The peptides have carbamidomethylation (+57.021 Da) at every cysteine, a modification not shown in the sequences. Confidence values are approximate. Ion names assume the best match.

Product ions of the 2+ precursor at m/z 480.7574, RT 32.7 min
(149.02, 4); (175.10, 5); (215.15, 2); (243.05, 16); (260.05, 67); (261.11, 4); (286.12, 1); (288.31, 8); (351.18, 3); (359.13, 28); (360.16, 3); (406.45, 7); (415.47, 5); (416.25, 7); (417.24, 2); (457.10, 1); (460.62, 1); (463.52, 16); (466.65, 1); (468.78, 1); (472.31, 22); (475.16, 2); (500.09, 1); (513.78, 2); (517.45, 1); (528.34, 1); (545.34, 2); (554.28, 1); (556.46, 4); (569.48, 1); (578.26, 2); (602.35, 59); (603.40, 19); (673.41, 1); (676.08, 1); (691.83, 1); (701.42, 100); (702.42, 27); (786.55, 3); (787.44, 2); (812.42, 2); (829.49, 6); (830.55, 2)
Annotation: 701.42 [y5]; 260.05 [b2]; 602.35 [y4]; 359.13 [b3]; 702.42 [y5 M+1]; 603.40 [y4 M+1]; 243.05 [b2-NH3]; 288.31 [y2]; 416.25 [y3]; 829.49 [y6]; 175.10 [y1]; 415.47 [y6++]; 360.16 [b3 M+1]; 786.55 [b6]; 351.18 [y5++]; 545.34 [b4]; 830.55 [y6 M+1]; 417.24 [y3 M+1]; 787.44 [b6 M+1]
Match: MQVWQLR
Match probability: 0.99
Chemical formula: C43H69N13O10S
Error: -0.9 ppm
Observed mass: 959.500 Da
Order not shown by the fragments: none

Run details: The sample analysed here came from Trypanosoma brucei brucei TREU927. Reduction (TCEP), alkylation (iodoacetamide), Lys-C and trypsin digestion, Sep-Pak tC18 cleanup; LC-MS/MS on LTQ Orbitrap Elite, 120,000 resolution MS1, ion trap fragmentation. Recorded for this sample: strain: TREU927; material: affinity-purified mitoribosomal small subunit assembly intermediate. Protease: trypsin. The experiment used LTQ Orbitrap Elite as its mass spectrometer. Fragments were measured at unit resolution, so match them within 0.5 m/z.